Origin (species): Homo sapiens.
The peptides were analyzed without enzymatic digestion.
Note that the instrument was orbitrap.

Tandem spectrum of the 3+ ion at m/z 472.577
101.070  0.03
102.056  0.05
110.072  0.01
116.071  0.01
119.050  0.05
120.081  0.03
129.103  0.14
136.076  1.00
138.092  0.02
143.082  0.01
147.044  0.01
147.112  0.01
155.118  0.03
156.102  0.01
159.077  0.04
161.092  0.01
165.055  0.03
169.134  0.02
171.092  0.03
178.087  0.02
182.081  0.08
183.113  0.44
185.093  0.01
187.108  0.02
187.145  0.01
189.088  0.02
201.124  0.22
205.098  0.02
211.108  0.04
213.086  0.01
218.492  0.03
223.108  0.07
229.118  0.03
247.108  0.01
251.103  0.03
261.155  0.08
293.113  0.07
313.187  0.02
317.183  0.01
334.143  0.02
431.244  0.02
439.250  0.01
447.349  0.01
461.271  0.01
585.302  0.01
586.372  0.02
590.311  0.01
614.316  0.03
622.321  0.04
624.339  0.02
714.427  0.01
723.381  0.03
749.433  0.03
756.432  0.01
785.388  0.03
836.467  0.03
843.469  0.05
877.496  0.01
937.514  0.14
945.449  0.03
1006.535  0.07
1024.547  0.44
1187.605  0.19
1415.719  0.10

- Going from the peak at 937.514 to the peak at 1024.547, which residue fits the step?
  Between the peaks lies a gap of 87.033, matching serine (S), for which the residue mass is 87.032.

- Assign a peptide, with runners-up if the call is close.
  1) EVYSTIRKQEY - secure, 99%

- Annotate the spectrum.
  imm. Q	101.070
a1	102.056
imm. Y	136.076
internal ST-CO	161.092
y1	182.081
internal ST	189.088
a2	201.124
b2-H2O	211.108
internal YS-CO	223.108
b2	229.118
internal YS	251.103
y2-H2O	293.113
y9-H2O++	585.302
y5	723.381
y6	836.467
y7	937.514
y8-H2O	1006.535
y8	1024.547
y9	1187.605
p	1415.719